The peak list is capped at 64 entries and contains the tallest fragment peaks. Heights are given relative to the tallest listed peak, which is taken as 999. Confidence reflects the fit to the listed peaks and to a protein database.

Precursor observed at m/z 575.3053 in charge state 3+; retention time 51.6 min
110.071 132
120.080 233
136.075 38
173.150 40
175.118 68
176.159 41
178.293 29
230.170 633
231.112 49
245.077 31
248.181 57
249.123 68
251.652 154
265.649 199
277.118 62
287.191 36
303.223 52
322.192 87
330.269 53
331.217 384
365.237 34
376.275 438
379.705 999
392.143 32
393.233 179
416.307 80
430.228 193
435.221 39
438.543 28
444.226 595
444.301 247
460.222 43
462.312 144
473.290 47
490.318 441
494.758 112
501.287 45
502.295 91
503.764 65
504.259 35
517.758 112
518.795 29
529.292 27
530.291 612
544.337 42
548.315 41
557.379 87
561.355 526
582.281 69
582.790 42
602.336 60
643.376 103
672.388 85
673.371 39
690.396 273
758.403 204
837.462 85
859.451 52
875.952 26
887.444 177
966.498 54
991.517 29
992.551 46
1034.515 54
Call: (tmt)-YHLDEFEANK(tmt) [0.99]
Chemical formula: C73[13C]8H120N16[15N]2O23 | Monoisotopic mass: 1722.8983 Da | Error: -2.4 ppm | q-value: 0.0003
Annotation: imm(H) 110.071, imm(F) 120.080, imm(Y) 136.075, cleaved tag 230.170, int(DE) 245.077, int(EF-CO) 249.123, b(2)²⁺ 265.649, int(EF) 277.118, b(3)²⁺ 322.192, a(1) 365.237, y(1) 376.275, b(4)²⁺ 379.705, int(DEF) 392.143, b(1) 393.233, b(5)-H2O²⁺ 435.221, b(5)²⁺ 444.226, y(2)-NH3 473.290, y(2) 490.318, a(2) 502.295, b(6)²⁺ 517.758, b(2) 530.291, y(3) 561.355, b(7)²⁺ 582.281, b(3) 643.376, y(4)-H2O 672.388, y(4)-NH3 673.371, y(4) 690.396, b(4) 758.403, y(5) 837.462, a(5) 859.451, b(5) 887.444, b(6) 1034.515

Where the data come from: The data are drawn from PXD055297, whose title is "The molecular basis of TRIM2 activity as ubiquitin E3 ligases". Species in the dataset: Homo sapiens and Mus musculus. Experimental condition: method: TMT isobaric labelling, high pH reversed-phase fractionation, nanoLC-MS/MS DDA; fraction: fraction 10. Protease used: trypsin. Fragmentation by HCD.